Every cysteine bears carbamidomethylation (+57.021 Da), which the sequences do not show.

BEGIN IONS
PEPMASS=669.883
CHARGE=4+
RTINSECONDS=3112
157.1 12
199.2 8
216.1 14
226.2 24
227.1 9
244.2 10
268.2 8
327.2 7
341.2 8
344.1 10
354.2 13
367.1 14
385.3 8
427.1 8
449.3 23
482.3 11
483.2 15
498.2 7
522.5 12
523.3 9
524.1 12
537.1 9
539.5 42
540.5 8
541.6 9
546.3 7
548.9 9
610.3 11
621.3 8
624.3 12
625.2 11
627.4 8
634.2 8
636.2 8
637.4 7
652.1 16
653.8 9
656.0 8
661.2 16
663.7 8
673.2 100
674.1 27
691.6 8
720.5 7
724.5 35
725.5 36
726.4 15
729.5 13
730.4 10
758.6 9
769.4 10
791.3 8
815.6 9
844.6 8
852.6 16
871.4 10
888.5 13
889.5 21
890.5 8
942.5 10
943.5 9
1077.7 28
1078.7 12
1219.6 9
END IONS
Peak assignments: y3 at 385.3; y4 at 498.2; y5 at 627.4; y6 at 724.5; y7 at 852.6; y7++ at 427.1; y9 at 1077.7; y9++ at 539.5; y12++ at 673.2; y12+++ at 449.3; y13++ at 729.5; y15++ at 844.6; b11 at 1219.6; y13-H2O++ at 720.5; y1-H2O or b3++ at 157.1; b11++ or y5-NH3 at 610.3; y9 isotope at 1078.7
Leading candidate: IKAFEGQTNTEIPGLPKKPEIIPR
Estimated confidence: 0.99
Monoisotopic mass: 2675.5010 Da
Bonds covered: 9 of 23
Species: Mus musculus
Stretches of unproven order: I1-N9, T10-E11, P13-L15, P16-K17, I22-R24

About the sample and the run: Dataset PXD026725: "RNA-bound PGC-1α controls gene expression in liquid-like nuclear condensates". The sample was sourced from Mus musculus. Cleavage enzyme: trypsin. Low-resolution MS/MS; allow 0.5 m/z on fragment masses.